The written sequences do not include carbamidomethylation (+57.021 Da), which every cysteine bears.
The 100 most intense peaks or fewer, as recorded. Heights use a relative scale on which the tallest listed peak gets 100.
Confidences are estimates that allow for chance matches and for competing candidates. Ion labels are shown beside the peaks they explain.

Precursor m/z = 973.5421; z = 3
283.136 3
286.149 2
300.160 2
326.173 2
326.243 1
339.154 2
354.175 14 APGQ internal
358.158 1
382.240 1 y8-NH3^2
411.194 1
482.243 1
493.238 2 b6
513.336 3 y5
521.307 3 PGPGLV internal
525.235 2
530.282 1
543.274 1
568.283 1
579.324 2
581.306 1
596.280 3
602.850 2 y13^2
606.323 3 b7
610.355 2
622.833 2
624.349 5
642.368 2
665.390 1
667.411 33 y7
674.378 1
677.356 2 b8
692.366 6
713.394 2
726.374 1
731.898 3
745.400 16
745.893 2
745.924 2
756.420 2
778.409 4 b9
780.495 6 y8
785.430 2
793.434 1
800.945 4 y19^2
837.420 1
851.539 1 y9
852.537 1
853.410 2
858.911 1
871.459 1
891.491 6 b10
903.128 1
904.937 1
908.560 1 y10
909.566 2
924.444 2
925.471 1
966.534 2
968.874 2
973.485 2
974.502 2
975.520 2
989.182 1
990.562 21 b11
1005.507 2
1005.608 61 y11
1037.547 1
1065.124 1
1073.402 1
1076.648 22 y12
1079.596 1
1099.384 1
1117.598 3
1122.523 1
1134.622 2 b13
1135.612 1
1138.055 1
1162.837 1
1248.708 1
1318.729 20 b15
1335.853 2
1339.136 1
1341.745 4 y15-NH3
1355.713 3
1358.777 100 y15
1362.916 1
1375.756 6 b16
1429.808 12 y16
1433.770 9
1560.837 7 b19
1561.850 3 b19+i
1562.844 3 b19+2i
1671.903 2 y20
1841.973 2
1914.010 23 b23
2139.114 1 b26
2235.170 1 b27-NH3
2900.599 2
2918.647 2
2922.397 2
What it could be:
1. GPPPSGIATLVSGIAGGGAPGQAPGALPGPGLVK, confident
Mods: none; Error: +0.7 ppm; Matched intensity: 72%; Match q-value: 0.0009; Species: Mus musculus; Observed mass: 2917.604 Da; Order not fixed by the main ion series: G1-G6, S12-G13, P20-G21, P28-G29, P30-K34

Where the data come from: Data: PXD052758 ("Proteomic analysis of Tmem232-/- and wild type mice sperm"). The biological material was derived from Mus musculus. The study asks how loss of the transmembrane protein TMEM232 causes immotile, malformed sperm and male infertility in mice. Sperm from caudal epididymides of three Tmem232 knockout and three wild-type adult mice were compared by TMT-labelled quantitative proteomics. Sample details: material: sperm from caudal epididymis; time: 8 weeks old; multiplexed genotypes: Tmem232 knockout and wild type. Protease: trypsin. Mass spectrometer used: timsTOF Pro. Fragments with a clear isotope pattern were recalculated as singly charged ions.